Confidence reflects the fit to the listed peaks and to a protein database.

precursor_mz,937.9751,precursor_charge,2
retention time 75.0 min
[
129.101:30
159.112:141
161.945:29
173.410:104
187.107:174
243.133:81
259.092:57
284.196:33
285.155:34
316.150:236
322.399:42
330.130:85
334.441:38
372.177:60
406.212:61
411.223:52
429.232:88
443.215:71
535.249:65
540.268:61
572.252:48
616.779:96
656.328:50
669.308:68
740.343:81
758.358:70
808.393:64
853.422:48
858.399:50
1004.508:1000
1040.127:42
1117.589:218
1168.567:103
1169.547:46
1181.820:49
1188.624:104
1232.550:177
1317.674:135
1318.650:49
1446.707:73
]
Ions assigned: {"y4": 406.212, "y5": 535.249, "y8": 808.393, "y10": 1004.508, "y11": 1117.589, "y12": 1188.624, "y13": 1317.674, "y14": 1446.707, "b2": 187.107, "b3": 316.150, "b4": 429.232, "b7": 758.358, "y1-H2O": 129.101, "b4-H2O": 411.223, "b5-H2O": 540.268, "b6-H2O": 669.308, "b7-H2O": 740.343, "b8-H2O": 853.422, "a2": 159.112, "internal-EL": 243.133, "internal-EE": 259.092, "internal-EEA": 330.130, "internal-ELE": 372.177, "internal-LEEA": 443.215}
Match: SVELEEALPVTTAEGMAK [secure]
Modifications: none
Formula: C80H135N19O30S
Monoisotopic mass: 1873.9343 Da
Cleavages seen: 10 of 17
Protein match: Histone H1.10 (H1-10, Q92522)
Species: Homo sapiens

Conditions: Derived from Homo sapiens. Peptides were generated by digestion with trypsin. Mass spectrometer: Orbitrap Fusion. Fragmentation method: HCD.